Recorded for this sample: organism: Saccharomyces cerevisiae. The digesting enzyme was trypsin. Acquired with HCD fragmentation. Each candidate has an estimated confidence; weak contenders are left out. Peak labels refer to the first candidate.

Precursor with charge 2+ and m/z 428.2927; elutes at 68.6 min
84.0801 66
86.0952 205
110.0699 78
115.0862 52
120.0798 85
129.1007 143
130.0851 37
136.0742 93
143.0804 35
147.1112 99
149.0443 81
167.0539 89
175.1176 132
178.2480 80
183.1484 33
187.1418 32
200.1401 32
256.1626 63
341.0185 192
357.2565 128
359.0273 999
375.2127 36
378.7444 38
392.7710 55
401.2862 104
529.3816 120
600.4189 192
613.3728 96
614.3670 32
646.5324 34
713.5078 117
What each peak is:
84.0801 immonium K-NH3
86.0952 immonium L/I
115.0862 a2+
143.0804 b2+
175.1176 y1+
256.1626 b3+
357.2565 y6++
392.7710 y7++
401.2862 y3+
529.3816 y4+
600.4189 y5+
713.5078 y6+
Call: AALAKLLR (0.99)
Elemental formula: C39H74N12O9; Precursor mass error: +0.8 ppm; Intensity explained: 35%; Bonds covered: 6 of 7; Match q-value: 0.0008; Residues the ladder does not order: none